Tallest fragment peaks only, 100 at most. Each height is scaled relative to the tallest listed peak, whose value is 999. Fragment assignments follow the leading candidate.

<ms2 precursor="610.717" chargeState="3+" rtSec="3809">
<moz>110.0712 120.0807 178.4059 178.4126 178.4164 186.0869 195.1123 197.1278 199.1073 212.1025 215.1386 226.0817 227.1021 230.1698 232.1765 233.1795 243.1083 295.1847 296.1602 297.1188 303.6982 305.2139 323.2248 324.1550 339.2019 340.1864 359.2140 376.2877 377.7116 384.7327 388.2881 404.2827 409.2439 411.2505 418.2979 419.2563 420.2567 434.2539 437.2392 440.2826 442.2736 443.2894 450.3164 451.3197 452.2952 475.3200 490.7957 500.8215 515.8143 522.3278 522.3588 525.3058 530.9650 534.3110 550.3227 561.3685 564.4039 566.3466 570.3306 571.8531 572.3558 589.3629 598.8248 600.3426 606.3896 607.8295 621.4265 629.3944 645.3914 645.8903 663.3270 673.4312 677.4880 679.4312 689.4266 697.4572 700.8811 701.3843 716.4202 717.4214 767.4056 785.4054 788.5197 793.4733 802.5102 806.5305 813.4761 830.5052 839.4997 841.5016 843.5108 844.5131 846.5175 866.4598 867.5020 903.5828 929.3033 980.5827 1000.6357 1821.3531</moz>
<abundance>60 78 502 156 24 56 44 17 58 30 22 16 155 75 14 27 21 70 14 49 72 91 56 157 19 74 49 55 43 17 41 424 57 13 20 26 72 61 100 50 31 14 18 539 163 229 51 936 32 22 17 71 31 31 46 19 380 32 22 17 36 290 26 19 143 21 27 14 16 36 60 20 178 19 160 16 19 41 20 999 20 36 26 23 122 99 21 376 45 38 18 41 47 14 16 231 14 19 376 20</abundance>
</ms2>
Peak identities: {"y1 +K[+304.2071]": 451.3197, "y2 +L": 564.4039, "y3 +I": 677.4880, "y4 +E": 806.5305, "y5 +P": 903.5828, "y5++": 452.2952, "y6 +P": 1000.6357, "y6++": 500.8215, "b1 +[+304.2071]-V": 404.2827, "b2 +A": 475.3200, "b3 +N": 589.3629, "b4 +Q": 717.4214, "b5 +I": 830.5052, "y4-H2O": 788.5197, "y5-H2O++": 443.2894, "b5-NH3": 813.4761, "a1": 376.2877, "a3": 561.3685, "a4": 689.4266, "a5": 802.5102, "internal AN": 186.0869, "internal PP": 195.1123, "internal PE-CO": 199.1073, "internal PE": 227.1021, "internal NQ": 243.1083, "internal PPE": 324.1550, "internal QIP": 339.2019, "internal PEI": 340.1864, "internal IPPE": 437.2392, "internal PPEIL": 550.3227, "whole tag": 305.2139}
ID: [+304.2071]-VANQIPPEILK[+304.2071]
Confidence: firm, 99%
Other contenders: none
Chemical formula: C72[13C]14H146N16[15N]4O22 | Calculated mass: 1829.1272 Da | Cleavages seen: 10 of 10 | Protein: 2-(3-amino-3-carboxypropyl)histidine synthase subunit 1 (DPH1, Q9BZG8) | Organism: Homo sapiens | Observed mass: 1829.129 Da | Residues whose order the peaks leave open: none

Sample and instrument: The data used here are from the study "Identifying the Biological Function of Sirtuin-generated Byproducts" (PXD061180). Organism(s): Homo sapiens. Recorded for this sample: strain: HCT116; material: cell lysate; extract: soluble fraction after 48-58 °C heat gradient; multiplexed treatments: water control, O-acetyl-ADP-ribose, ADP-ribose, nicotinamide, NAD, AMP (1 mM each). Protein digestion was performed with trypsin. Precursors were fragmented using HCD; instrument: Orbitrap Fusion Lumos.